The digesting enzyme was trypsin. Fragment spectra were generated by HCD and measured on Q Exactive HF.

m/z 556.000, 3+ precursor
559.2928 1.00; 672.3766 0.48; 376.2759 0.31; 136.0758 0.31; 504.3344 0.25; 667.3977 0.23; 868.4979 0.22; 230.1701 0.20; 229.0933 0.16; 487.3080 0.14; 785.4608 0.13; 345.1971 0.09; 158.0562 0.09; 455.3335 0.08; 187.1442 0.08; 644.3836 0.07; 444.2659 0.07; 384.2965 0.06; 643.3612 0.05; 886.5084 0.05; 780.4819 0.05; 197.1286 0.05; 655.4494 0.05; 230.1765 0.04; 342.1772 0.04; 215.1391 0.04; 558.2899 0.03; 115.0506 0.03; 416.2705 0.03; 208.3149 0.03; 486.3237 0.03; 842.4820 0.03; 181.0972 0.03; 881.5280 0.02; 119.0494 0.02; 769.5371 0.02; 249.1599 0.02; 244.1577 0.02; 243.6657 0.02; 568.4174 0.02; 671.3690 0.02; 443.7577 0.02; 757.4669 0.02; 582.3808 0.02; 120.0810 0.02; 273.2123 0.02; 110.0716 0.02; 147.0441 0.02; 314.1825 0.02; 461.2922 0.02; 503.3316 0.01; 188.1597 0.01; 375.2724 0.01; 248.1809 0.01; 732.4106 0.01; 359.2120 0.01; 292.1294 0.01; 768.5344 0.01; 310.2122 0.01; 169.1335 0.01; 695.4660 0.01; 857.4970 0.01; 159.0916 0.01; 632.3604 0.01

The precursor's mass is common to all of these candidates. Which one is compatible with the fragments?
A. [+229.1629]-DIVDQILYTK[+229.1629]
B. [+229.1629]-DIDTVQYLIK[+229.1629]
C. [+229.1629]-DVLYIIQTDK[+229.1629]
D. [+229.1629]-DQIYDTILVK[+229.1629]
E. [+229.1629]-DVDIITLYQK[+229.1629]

Answer: E

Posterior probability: 99%
Matched peaks:
b3+: 559.2928
b4+: 672.3766
y1+: 376.2759
Imm-Y: 136.0758
y2+: 504.3344
y3+: 667.3977
b6-H2O+: 868.4979
cleaved tag: 230.1701
y2-NH3+: 487.3080
b5+: 785.4608
b1+: 345.1971
int(IT-CO): 187.1442
a4+: 644.3836
b2+: 444.2659
b6+: 886.5084
y4+: 780.4819
int(IT-H2O): 197.1286
int(IT): 215.1391
a2+: 416.2705
y2-H2O+: 486.3237
y5+: 881.5280
y2-NH3++: 244.1577
a5+: 757.4669
int(YQ): 292.1294